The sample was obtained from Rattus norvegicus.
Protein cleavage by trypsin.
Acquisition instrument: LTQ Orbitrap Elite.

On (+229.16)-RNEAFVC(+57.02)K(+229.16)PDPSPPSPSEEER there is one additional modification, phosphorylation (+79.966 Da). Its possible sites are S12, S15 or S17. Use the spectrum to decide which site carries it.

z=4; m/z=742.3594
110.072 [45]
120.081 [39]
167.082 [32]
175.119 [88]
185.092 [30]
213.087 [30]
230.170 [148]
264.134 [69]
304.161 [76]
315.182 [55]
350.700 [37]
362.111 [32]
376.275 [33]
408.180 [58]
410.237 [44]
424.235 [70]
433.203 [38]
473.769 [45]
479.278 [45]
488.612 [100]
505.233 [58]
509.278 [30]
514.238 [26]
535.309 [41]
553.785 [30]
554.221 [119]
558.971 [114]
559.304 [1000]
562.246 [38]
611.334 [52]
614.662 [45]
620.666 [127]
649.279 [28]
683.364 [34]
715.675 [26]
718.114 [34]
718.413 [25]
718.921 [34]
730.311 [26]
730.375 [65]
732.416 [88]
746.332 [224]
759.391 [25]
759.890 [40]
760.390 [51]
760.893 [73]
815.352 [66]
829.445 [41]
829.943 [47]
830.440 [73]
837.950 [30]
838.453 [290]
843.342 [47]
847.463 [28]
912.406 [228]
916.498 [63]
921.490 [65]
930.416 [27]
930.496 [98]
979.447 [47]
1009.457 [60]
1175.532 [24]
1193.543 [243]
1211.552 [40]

The ion evidence from y5 at 649.279 and y6 at 746.332 matches a modified S15 and not a modification on S17. What is seen for y9(2+) at 554.221, b12(3+) at 620.666 and b12(2+) at 930.496 fits S15 and does not fit S12. S15 carries the modification: (+229.16)-RNEAFVC(+57.02)K(+229.16)PDPSPPS(+79.97)PSEEER.

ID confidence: firm, 99%
Ion assignments: {"F immonium": 120.081, "internal-PS-H2O": 167.082, "y1": 175.119, "internal-PS": 185.092, "internal-PD": 213.087, "intact tag": 230.170, "y2": 304.161, "b3(2+)": 315.182, "b4(2+)": 350.700, "internal-PPS(+79.97)": 362.111, "y7-H3PO4(2+)": 408.180, "b5(2+)": 424.235, "y3": 433.203, "b6(2+)": 473.769, "b8(3+)": 488.612, "y9-H3PO4(2+)": 505.233, "b7(2+)": 553.785, "y9(2+)": 554.221, "b10(3+)": 559.304, "y4": 562.246, "b12(3+)": 620.666, "y5": 649.279, "b4-NH3": 683.364, "internal-C(+57.02)K(+229.16)PD": 730.375, "b8(2+)": 732.416, "y6": 746.332, "y7-H3PO4": 815.352, "b5-H2O": 829.445, "b10-NH3(2+)": 829.943, "b5-NH3": 830.440, "b10(2+)": 838.453, "b5": 847.463, "y8-H3PO4": 912.406, "b12-H2O(2+)": 921.490, "b12(2+)": 930.496, "y9-H3PO4": 1009.457, "y11-H3PO4": 1193.543}